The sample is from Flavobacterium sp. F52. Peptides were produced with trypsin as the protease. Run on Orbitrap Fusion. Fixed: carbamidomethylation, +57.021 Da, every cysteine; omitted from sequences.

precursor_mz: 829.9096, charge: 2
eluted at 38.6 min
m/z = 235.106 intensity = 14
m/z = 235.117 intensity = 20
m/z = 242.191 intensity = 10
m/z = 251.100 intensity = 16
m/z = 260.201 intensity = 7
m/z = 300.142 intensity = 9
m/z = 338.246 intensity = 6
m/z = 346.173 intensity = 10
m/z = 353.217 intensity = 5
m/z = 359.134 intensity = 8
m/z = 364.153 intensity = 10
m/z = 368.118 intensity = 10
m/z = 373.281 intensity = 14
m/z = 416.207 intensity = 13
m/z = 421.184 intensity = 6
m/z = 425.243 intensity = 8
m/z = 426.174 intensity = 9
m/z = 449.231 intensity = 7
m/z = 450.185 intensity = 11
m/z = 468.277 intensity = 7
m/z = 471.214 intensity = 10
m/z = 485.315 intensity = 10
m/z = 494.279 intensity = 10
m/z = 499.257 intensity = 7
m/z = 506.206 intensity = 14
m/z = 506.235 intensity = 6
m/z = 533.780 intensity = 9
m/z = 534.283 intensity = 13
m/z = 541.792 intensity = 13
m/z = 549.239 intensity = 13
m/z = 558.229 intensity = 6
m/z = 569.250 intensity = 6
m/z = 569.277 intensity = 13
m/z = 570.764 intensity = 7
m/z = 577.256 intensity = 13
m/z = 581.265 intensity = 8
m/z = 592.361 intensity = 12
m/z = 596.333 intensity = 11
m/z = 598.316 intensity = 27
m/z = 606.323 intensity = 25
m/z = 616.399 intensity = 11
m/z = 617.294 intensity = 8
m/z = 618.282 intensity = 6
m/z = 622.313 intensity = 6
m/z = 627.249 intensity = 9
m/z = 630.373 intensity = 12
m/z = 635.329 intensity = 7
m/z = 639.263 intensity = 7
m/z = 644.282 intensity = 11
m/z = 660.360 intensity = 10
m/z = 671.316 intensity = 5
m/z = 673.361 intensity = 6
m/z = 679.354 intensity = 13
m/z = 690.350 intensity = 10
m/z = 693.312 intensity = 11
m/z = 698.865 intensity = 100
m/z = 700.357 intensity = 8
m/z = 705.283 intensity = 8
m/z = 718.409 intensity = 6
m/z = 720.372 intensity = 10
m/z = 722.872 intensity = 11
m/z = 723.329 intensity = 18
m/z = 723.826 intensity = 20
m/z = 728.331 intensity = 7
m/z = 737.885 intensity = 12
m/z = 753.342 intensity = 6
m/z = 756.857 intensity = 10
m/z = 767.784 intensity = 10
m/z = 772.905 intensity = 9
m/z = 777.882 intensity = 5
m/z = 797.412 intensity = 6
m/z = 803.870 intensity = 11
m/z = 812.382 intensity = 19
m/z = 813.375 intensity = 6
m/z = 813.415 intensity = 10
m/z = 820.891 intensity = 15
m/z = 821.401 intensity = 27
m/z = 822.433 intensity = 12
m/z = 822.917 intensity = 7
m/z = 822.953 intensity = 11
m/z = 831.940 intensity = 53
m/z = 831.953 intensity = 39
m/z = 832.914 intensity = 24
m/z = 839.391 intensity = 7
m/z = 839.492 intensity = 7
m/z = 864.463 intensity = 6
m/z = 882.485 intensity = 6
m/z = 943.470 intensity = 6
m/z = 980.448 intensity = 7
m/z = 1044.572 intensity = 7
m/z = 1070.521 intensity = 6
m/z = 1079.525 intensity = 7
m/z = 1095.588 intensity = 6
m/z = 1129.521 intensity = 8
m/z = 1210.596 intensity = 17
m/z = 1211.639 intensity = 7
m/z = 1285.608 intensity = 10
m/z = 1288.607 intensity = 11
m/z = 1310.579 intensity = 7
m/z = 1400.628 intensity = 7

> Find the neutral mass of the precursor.
Computed: 1657.805 Da. Method: (m/z − 1.00728) × 2.

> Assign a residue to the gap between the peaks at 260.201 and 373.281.
Observed 113.080, residue mass 113.084, matched to leucine or isoleucine (L/I).

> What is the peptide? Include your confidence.
DFWGAQDSHLEIIK (99%)

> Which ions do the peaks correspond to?
- 235.106: a_2
- 260.201: y_2
- 373.281: y_3
- 421.184: a_3
- 506.206: b_4
- 541.792: y_9++
- 690.350: y_12-NH3++
- 698.865: y_12++
- 756.857: b_13++
- 820.891: precursor-H2O++
- 821.401: precursor-NH3++
- 839.492: y_7

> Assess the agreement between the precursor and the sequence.
A theoretical m/z of 829.9123 puts the error at -3.2 ppm.

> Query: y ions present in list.
y2, y3, y7, y9 and y12.